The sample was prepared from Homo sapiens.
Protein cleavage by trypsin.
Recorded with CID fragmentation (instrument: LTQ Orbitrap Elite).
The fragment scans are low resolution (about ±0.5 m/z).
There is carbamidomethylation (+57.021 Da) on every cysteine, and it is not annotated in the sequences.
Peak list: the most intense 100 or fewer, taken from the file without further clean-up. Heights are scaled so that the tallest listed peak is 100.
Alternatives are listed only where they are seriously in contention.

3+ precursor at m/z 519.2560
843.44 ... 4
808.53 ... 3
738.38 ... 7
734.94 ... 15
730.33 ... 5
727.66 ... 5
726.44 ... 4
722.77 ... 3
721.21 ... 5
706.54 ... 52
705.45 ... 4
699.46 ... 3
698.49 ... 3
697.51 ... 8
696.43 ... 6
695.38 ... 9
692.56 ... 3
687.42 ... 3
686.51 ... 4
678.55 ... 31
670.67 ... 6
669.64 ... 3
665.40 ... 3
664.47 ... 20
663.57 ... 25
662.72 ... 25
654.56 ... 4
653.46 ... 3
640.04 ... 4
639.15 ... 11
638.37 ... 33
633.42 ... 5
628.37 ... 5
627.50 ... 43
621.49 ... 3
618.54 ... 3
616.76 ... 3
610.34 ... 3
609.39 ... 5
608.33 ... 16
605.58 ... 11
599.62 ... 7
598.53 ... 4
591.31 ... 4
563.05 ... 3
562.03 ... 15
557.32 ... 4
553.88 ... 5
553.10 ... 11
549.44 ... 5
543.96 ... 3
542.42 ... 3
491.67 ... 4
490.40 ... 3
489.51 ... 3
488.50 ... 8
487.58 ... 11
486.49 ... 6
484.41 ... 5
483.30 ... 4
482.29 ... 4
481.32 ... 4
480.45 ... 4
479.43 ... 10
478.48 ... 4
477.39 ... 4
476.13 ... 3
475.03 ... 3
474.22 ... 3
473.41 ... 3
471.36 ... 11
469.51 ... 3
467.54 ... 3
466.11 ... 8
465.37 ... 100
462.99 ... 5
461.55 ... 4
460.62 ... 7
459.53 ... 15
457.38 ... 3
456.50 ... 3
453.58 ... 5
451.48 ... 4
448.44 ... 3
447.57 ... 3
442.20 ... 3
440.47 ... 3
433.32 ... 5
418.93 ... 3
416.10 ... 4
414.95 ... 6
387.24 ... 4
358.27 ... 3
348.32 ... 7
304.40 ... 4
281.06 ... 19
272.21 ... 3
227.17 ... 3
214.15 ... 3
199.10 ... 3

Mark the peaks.
471.36 y13+++
562.03 y10++ or b6
608.33 y5
609.39 y5 M+1
627.50 y11++
662.72 y12++
695.38 y6
706.54 y13++
734.94 y14++
808.53 y7

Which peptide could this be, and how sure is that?
SGSAMQEGLSPNHLK [0.99]

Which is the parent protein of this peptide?
Prospero homeobox protein 1 (PROX1, Q92786), residues 572 to 586.